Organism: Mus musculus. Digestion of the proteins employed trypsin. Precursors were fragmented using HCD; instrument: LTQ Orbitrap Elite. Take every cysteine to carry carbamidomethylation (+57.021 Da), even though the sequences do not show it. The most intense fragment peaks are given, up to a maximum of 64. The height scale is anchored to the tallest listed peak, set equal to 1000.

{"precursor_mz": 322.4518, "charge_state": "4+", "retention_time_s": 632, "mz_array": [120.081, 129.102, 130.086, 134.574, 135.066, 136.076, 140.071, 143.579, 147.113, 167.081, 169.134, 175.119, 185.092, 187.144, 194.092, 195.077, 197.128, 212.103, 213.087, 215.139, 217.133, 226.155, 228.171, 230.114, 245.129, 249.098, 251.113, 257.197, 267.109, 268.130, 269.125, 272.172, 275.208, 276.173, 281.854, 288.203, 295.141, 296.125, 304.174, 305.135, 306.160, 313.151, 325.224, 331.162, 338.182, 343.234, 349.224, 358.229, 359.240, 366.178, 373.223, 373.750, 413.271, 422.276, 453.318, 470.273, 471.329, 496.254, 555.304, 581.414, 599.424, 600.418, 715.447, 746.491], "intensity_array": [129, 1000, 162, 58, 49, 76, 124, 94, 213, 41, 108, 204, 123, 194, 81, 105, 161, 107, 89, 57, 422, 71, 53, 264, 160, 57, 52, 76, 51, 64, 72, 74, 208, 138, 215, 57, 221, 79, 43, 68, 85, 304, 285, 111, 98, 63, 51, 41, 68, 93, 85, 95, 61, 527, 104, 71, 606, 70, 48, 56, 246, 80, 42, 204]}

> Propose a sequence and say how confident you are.
#1 QTTLPFKPVKK (prob. 99%)

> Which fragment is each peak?
129.102: y1-H2O
471.329: y4
422.276: y7(2+)
313.151: b3-H2O
325.224: int(KPV)
230.114: b2
599.424: y5
281.854: y7(3+)
147.113: y1
275.208: y2
746.491: y6
130.086: y1-NH3
120.081: immonium F
331.162: b3
212.103: b2-H2O
453.318: y4-H2O
373.750: y6(2+)
213.087: b2-NH3
373.223: int(PFK)
257.197: y2-H2O
470.273: int(PFKP)

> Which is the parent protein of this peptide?
DNA topoisomerase 2-alpha (Top2a, Q01320), residues 1273 to 1283.